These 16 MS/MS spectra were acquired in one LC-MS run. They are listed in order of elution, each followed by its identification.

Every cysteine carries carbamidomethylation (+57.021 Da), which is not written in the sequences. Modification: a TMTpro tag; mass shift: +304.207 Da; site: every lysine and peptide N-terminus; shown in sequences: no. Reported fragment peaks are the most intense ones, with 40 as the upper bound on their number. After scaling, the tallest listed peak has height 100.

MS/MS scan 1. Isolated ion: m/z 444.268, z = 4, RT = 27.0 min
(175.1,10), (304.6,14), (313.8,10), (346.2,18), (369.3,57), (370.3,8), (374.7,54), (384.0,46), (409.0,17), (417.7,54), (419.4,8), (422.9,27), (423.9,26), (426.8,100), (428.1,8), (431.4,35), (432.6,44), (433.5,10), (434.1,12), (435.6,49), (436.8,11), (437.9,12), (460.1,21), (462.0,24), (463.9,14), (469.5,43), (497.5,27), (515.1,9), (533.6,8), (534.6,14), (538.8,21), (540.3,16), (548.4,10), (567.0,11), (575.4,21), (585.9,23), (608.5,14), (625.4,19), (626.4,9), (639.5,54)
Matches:
* RRPPQPIQQPPR (confidence 90%)
Formula: C72[13C]7H133N25[15N]2O19; Intensity explained: 40%; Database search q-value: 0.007; Protein's organism: Mus musculus; Stretches of unproven order: R1-I7
Annotated peaks: 426.8 [b8+++] | 369.3 [y3] | 639.5 [b8++] | 384.0 [b7+++] | 469.5 [b9+++] | 497.5 [y4] | 575.4 [b7++] | 625.4 [y5] | 175.1 [y1] | 626.4 [y5 iso1] | 370.3 [y3 iso1]

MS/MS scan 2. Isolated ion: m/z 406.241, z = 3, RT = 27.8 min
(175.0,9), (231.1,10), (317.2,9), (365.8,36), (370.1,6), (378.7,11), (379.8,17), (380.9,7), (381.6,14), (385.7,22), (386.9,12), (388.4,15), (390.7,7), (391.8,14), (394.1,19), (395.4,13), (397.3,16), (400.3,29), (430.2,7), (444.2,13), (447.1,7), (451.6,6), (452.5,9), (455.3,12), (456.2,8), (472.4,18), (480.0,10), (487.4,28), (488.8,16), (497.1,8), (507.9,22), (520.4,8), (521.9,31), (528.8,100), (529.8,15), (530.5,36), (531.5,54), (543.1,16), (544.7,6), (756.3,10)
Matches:
* RPGDVNVR (confidence 95%)
Formula: C45[13C]7H90N16[15N]2O15; Intensity explained: 29%; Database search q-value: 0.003; Protein's organism: Mus musculus; Stretches of unproven order: P2-D4
Annotated peaks: 365.8 [b4++] | 530.5 [a2] | 521.9 [b7++] | 487.4 [y4] | 472.4 [b6++] | 388.4 [y3] | 378.7 [y7++] | 756.3 [y7] | 231.1 [b1++] | 175.0 [y1]

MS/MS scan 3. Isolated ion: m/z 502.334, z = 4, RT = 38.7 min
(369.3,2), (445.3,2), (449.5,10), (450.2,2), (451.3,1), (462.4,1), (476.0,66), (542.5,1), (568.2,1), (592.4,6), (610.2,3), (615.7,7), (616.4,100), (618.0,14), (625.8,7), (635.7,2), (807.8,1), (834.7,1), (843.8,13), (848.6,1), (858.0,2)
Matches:
* KGETVKK (confidence 90%)
Formula: C66[13C]28H164N14[15N]8O23; Intensity explained: 1%; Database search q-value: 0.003; Protein's organism: Mus musculus; Stretches of unproven order: G2-K7
Annotated peaks: 635.7 [y6++]

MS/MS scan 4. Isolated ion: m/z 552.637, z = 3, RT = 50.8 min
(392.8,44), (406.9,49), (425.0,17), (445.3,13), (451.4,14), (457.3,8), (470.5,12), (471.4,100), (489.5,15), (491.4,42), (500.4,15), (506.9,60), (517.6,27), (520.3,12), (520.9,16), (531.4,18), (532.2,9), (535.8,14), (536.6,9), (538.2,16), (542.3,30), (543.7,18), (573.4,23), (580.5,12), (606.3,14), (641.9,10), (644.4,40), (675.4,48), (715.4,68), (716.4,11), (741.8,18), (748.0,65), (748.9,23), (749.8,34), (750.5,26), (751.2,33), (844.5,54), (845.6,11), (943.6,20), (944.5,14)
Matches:
* ALWHEAAQAQAR (confidence 99%)
Formula: C67[13C]7H115N21[15N]2O20; Intensity explained: 56%; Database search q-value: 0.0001; Stretches of unproven order: A1-L2, Q10-A11
Annotated peaks: 471.4 [b5++ or b2-H2O] | 715.4 [y7] | 506.9 [b6++] | 844.5 [y8] | 406.9 [b4++] | 675.4 [b3] | 491.4 [y9++] | 644.4 [y6] | 542.3 [b7++] | 573.4 [y5] | 741.8 [b11++] | 489.5 [b2] | 606.3 [b8++] | 445.3 [y4] | 845.6 [y8 iso1] | 716.4 [y7 iso1] | 641.9 [b9++]

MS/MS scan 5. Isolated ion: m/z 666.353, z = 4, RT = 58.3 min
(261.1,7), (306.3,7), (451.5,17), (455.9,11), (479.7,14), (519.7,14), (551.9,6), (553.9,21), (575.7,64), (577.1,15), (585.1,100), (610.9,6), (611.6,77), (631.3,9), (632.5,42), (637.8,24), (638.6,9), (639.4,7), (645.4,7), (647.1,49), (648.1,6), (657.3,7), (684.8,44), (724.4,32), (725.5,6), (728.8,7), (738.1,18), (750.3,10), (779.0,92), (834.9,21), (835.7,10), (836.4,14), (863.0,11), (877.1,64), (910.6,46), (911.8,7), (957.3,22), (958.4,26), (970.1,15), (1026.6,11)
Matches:
* CGVETSNNRPHPVWLCK (confidence 99%)
Formula: C103[13C]14H186N30[15N]4O32S2; Intensity explained: 72%; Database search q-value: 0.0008; Protein's organism: Mus musculus; Stretches of unproven order: C1-E4, T5-S6, N7-H11, P12-V13
Annotated peaks: 585.1 [b13+++] | 779.0 [b11++] | 611.6 [y2] | 575.7 [y11+++] | 877.1 [b13++] | 647.1 [b14+++] | 910.6 [y4] | 684.8 [b15+++] | 724.4 [y3] | 957.3 [y13++] | 553.9 [y6++] | 451.5 [y1] | 970.1 [b14++] | 1026.6 [b15++] | 455.9 [y4++] | 863.0 [y11++] | 750.3 [b4] | 911.8 [y4 iso1] | 306.3 [y2++] | 725.5 [y3 iso1]

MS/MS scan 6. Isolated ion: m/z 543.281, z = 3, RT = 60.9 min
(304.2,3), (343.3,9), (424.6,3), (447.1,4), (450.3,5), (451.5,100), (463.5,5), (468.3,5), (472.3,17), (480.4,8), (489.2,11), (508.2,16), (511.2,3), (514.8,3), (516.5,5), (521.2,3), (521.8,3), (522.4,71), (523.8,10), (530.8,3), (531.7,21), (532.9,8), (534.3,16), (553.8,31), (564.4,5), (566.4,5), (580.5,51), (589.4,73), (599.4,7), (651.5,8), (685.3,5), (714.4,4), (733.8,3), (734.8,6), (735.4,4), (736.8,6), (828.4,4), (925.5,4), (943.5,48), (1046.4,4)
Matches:
* YMDNDYAK (confidence 99%)
Formula: C60[13C]14H112N12[15N]4O22S; Intensity explained: 71%; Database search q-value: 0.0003; Protein's organism: Mus musculus; Stretches of unproven order: none
Annotated peaks: 451.5 [y1] | 589.4 [b7++] | 522.4 [y2] | 580.5 [b7-H2O++] | 943.5 [b5] | 553.8 [b6++] | 472.3 [b5++] | 343.3 [y3++] | 599.4 [b2] | 468.3 [b1] | 828.4 [b4] | 714.4 [b3] | 925.5 [b5-H2O]

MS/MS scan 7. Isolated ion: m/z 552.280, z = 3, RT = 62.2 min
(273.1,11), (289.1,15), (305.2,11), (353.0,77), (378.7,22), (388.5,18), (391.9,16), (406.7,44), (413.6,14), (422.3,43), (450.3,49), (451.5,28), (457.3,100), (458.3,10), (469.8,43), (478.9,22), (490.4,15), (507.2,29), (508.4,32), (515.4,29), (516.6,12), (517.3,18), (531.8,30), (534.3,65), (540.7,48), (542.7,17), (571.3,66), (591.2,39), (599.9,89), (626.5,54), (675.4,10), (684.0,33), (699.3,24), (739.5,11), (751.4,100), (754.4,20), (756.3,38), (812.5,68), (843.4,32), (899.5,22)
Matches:
* SSFWSGQNPANR (confidence 99%)
Formula: C66[13C]7H108N20[15N]2O22; Intensity explained: 51%; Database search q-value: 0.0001; Protein's organism: Mus musculus; Stretches of unproven order: S1-F3, P9-A10, N11-R12
Annotated peaks: 457.3 [y4] | 599.9 [b8++] | 812.5 [b4] | 571.3 [y5] | 626.5 [b3] | 422.3 [y8++] | 469.8 [b6-H2O++] | 756.3 [y7] | 684.0 [b10++] | 843.4 [y8] | 515.4 [y9++] | 699.3 [y6] | 378.7 [y7++] | 478.9 [b6++] | 899.5 [b5] | 542.7 [b7++] | 289.1 [y2] | 458.3 [y4 iso1]

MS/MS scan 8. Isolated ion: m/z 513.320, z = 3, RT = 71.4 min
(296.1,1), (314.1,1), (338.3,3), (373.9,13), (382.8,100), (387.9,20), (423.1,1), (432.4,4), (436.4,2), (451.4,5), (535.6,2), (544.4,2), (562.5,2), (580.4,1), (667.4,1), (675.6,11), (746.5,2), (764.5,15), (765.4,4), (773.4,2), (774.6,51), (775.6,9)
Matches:
* SGILVPSEK (confidence 99%)
Formula: C57[13C]14H122N12[15N]4O20; Intensity explained: 94%; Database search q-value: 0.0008; Protein's organism: Mus musculus; Stretches of unproven order: S1-L4, S7-E8
Annotated peaks: 382.8 [y4++] | 774.6 [b5] | 387.9 [b5++] | 764.5 [y4] | 373.9 [y4-H2O++] | 675.6 [b4] | 775.6 [b5 iso1] | 451.4 [y1] | 765.4 [y4 iso1] | 432.4 [y5++] | 338.3 [b4++] | 436.4 [b6++]

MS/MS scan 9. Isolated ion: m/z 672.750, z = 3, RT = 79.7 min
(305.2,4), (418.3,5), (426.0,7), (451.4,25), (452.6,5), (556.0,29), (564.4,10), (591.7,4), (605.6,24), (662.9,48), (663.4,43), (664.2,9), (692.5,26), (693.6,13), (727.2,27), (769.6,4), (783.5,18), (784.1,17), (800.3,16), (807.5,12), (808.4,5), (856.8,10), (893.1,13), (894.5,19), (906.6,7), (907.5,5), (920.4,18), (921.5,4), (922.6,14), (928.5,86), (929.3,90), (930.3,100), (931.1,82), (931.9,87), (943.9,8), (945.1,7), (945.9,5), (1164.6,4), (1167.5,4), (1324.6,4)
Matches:
* LKMEVDQLK (confidence 99%)
Formula: C72[13C]21H161N15[15N]6O24S; Intensity explained: 31%; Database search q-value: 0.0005; Protein's organism: Mus musculus; Stretches of unproven order: M3-E4
Annotated peaks: 662.9 [b6++] | 556.0 [b4++] | 727.2 [b7++] | 692.5 [y3] | 451.4 [y1] | 605.6 [b5++] | 783.5 [b8++] | 800.3 [y8++] | 693.6 [y3 iso1] | 807.5 [y4] | 564.4 [y2] | 906.6 [y5] | 426.0 [b2++] | 808.4 [y4 iso1] | 907.5 [y5 iso1] | 418.3 [b1] | 452.6 [y1 iso1] | 1324.6 [b6]

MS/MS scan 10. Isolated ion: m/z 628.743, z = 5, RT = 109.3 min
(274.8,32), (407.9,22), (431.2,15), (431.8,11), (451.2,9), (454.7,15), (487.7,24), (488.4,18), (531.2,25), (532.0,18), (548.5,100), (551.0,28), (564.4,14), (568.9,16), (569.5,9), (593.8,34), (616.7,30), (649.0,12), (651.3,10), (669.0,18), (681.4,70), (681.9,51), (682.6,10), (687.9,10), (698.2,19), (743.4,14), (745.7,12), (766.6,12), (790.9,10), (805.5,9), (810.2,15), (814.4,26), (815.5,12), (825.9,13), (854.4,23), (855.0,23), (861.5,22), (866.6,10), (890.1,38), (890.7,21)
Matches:
* VCSPIISGLYQGAGAPGAGGFGAQAPK (confidence 90%)
Formula: C128[13C]14H225N33[15N]4O40S; Intensity explained: 38%; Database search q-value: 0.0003; Stretches of unproven order: V1-C2, P4-I5, I6-A13, P16-A25, P26-K27
Annotated peaks: 548.5 [y2] | 681.4 [y12++] | 890.1 [b15++] | 274.8 [y2++] | 854.4 [b14++] | 861.5 [b5] | 564.4 [b2] | 825.9 [b13++] | 745.7 [y14++] | 651.3 [b3]

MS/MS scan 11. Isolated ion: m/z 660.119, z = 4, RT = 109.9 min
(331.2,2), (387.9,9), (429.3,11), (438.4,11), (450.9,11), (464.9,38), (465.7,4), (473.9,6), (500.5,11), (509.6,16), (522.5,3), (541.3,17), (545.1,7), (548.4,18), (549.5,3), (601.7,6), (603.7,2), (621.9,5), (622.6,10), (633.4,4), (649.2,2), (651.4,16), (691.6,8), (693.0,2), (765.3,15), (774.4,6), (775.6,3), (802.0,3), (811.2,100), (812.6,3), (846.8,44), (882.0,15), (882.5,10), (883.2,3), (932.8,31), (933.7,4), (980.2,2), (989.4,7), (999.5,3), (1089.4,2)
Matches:
* QDLLTAAPASEIAEGLNLHTIR (confidence 90%)
Formula: C109[13C]7H194N30[15N]2O37; Intensity explained: 60%; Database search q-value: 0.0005; Protein's organism: Mus musculus; Stretches of unproven order: Q1-D2, P8-R22
Annotated peaks: 811.2 [y15++] | 846.8 [y16++] | 932.8 [y18++] | 548.4 [b2] | 541.3 [y15+++] | 509.6 [b7++] | 882.0 [y17++] | 438.4 [b5++] | 387.9 [b4++] | 774.4 [b4] | 633.4 [a3] | 775.6 [b4 iso1] | 549.5 [b2 iso1] | 999.5 [b7-H2O] | 802.0 [y15-H2O++] | 980.2 [y19-H2O++]

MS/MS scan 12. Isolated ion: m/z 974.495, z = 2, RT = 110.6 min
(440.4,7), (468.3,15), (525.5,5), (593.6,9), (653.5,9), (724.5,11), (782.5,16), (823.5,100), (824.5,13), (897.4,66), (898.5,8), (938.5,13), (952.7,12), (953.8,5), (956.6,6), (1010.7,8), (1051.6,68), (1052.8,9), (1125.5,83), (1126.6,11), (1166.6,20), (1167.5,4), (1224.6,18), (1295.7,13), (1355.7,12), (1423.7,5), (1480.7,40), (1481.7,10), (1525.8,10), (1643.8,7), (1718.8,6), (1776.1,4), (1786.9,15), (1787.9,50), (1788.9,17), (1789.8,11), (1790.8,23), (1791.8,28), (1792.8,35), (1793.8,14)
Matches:
* YGQEDIDVMGLTFR (confidence 99%)
Formula: C80[13C]7H135N19[15N]2O27S; Intensity explained: 71%; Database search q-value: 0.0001; Protein's organism: Mus musculus; Stretches of unproven order: G10-L11, T12-R14
Annotated peaks: 823.5 [y7] | 1125.5 [b7] | 1051.6 [y9] | 897.4 [b5] | 1480.7 [y13] | 1166.6 [y10] | 1224.6 [b8] | 782.5 [b4] | 468.3 [b1] | 1295.7 [y11] | 824.5 [y7 iso1] | 938.5 [y8] | 1355.7 [b9] | 724.5 [y6] | 1126.6 [b7 iso1] | 1481.7 [y13 iso1] | 1525.8 [b11] | 1052.8 [y9 iso1] | 653.5 [b3] | 1010.7 [b6] | 898.5 [b5 iso1] | 440.4 [a1] | 525.5 [b2] | 1423.7 [y12] | 1167.5 [y10 iso1]

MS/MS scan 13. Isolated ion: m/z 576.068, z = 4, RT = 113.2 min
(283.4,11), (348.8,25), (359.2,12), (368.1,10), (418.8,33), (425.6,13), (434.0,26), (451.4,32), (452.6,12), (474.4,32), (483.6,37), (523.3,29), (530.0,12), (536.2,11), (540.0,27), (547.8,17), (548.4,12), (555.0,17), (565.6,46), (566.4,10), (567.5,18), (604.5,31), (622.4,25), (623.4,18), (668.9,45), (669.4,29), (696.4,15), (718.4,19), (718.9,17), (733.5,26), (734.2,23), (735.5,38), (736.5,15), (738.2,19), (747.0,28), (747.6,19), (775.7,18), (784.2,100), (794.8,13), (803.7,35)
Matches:
* SETITEEELVGLMNK (confidence 99%)
Formula: C87[13C]14H171N19[15N]4O34S; Intensity explained: 60%; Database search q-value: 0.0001; Stretches of unproven order: S1-T3, L9-V10
Annotated peaks: 784.2 [y11++] | 565.6 [y2] | 668.9 [y9++ or b9++] | 735.5 [b4] | 483.6 [y6++ or b6++] | 803.7 [b12++] | 451.4 [y1] | 604.5 [y8++] | 747.0 [b11++] | 540.0 [y7++] | 733.5 [y10++] | 434.0 [y5++] | 622.4 [b3] | 738.2 [b11-H2O++] | 547.8 [b7++] | 696.4 [y3] | 736.5 [b4 iso1] | 283.4 [y2++] | 566.4 [y2 iso1]

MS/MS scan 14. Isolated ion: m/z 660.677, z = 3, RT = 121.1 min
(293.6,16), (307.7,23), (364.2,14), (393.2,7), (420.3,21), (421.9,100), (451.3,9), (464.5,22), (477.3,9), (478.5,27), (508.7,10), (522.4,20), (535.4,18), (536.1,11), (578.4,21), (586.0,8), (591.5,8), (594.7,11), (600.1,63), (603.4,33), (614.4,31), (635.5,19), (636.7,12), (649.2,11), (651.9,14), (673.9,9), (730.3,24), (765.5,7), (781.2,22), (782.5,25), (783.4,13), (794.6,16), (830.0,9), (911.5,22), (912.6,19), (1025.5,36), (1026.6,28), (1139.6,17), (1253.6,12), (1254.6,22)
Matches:
* DGHIDINEFLEAFR (confidence 99%)
Formula: C83[13C]7H135N21[15N]2O27; Intensity explained: 69%; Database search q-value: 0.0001; Protein's organism: Mus musculus; Stretches of unproven order: F13-R14
Annotated peaks: 421.9 [b5++] | 600.1 [b8++] | 1025.5 [y8] | 614.4 [b3] | 1026.6 [y8 iso1] | 478.5 [b6++] | 782.5 [y6] | 730.3 [b10++] | 307.7 [b3++] | 911.5 [y7] | 781.2 [y13++] | 420.3 [b1] | 522.4 [y4] | 635.5 [y5] | 535.4 [b7++] | 794.6 [b11++] | 364.2 [b4++] | 783.4 [y6 iso1] | 1253.6 [y10] | 477.3 [b2] | 830.0 [b12++] | 765.5 [y6-NH3] | 393.2 [y3]

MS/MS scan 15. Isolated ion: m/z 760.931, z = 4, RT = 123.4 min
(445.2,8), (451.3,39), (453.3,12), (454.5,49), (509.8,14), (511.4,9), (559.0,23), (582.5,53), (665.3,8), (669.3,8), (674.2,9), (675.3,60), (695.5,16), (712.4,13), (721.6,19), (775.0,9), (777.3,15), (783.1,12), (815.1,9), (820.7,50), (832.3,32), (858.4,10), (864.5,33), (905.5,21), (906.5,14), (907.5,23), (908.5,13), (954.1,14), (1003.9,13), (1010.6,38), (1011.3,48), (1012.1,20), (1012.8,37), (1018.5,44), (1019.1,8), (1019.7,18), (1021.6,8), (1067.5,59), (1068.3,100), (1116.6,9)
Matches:
* WIEDGIPKDPFLNPDLMK (confidence 99%)
Formula: C123[13C]21H225N25[15N]6O37S; Intensity explained: 51%; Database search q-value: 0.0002; Protein's organism: Mus musculus; Stretches of unproven order: W1-G5, P7-D9, P10-F11, P14-D15
Annotated peaks: 675.3 [y12+++] | 1067.5 [b13++] | 582.5 [y2] | 454.5 [y5++] | 1018.5 [b6] | 451.3 [y1] | 1010.6 [b12++] | 832.3 [b9++] | 907.5 [y5] | 905.5 [b5] | 695.5 [y3] | 906.5 [b5 iso1] | 954.1 [b11++] | 908.5 [y5 iso1] | 453.3 [b5++] | 511.4 [y6++] | 1021.6 [y6]

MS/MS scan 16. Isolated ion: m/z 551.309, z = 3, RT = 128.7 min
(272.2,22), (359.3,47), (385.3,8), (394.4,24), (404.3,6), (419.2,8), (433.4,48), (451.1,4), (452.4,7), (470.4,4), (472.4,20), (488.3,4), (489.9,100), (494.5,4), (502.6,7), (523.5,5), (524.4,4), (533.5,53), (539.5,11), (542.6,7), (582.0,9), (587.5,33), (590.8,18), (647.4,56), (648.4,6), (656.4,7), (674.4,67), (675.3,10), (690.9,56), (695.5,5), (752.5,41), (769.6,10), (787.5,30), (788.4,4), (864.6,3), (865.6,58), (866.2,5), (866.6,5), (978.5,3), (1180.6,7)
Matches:
* FWGGILSDLSPR (confidence 99%)
Formula: C71[13C]7H119N17[15N]2O20; Intensity explained: 91%; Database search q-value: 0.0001; Protein's organism: Mus musculus; Stretches of unproven order: W2-G3, P11-R12
Annotated peaks: 489.9 [b6++] | 674.4 [y6] | 865.6 [b5] | 647.4 [b9++] | 690.9 [b10++] | 533.5 [b7++] | 433.4 [b5++] | 359.3 [y3] | 752.5 [b4] | 587.5 [y5] | 787.5 [y7] | 394.4 [y7++] | 272.2 [y2] | 472.4 [y4] | 590.8 [b8++] | 675.3 [y6 iso1] | 769.6 [y7-H2O] | 582.0 [b8-H2O++] | 385.3 [y7-H2O++] | 1180.6 [b8] | 656.4 [y6-H2O] | 452.4 [b1] | 695.5 [b3] | 470.4 [y9-H2O++] | 451.1 [y8++] | 788.4 [y7 iso1] | 978.5 [b6]

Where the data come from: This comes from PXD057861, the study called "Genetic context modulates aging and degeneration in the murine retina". The sample was obtained from Mus musculus. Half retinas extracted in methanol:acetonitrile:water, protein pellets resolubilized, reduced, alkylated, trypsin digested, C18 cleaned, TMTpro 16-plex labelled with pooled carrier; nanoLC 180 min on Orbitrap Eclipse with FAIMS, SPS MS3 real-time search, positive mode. Experimental condition: material: retina; mixed conditions: nine mouse strains at 4, 12 and 18 months, both sexes, plus pooled carrier channel. Enzyme used for proteolysis: trypsin. The mass spectrometer used was Orbitrap Eclipse, with CID as the fragmentation method. Fragments were measured at unit resolution, so match them within 0.5 m/z.